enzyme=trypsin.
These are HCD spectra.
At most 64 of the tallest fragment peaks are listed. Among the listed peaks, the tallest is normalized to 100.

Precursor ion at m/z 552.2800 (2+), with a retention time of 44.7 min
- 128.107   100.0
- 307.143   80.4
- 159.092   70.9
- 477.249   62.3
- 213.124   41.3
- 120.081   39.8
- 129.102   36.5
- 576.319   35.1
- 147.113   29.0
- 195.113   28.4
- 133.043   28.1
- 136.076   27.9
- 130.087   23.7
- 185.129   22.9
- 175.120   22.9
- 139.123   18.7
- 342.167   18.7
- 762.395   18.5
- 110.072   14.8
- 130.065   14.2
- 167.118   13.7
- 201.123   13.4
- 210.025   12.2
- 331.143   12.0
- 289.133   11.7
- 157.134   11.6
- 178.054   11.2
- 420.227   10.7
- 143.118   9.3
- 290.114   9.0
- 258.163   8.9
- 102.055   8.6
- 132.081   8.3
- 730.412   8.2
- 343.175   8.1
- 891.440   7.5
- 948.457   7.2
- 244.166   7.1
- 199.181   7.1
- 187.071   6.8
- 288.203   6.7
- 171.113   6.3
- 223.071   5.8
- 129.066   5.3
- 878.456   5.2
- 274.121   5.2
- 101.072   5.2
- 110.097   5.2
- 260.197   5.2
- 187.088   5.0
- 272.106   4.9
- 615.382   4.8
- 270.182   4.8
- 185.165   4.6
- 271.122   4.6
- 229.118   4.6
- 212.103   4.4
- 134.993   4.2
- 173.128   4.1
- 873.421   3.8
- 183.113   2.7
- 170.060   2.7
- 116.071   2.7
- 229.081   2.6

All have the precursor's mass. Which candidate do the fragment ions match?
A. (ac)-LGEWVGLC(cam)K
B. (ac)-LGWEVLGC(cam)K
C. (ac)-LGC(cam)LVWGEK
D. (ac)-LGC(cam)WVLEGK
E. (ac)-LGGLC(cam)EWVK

A, i.e. (ac)-LGEWVGLC(cam)K. Match counts for b and y ions: 10 for A, 7 for B, 4 for C, 4 for D and 4 for E.

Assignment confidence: near certain, 99%
Peak labels: 102.055 -> Imm-E, 128.107 -> a1, 129.102 -> y1-H2O, 130.087 -> y1-NH3, 133.043 -> Imm-C(cam), 143.118 -> internal GL-CO, 147.113 -> y1, 159.092 -> Imm-W, 171.113 -> internal GL, 185.129 -> a2, 187.071 -> internal GE, 195.113 -> b2-H2O, 213.124 -> b2, 270.182 -> internal VGL, 274.121 -> internal LC(cam), 289.133 -> y2-H2O, 290.114 -> y2-NH3, 307.143 -> y2, 331.143 -> internal GLC(cam), 342.167 -> b3, 343.175 -> internal WVG, 420.227 -> y3, 477.249 -> y4, 576.319 -> y5, 762.395 -> y6, 873.421 -> y7-H2O, 891.440 -> y7, 948.457 -> y8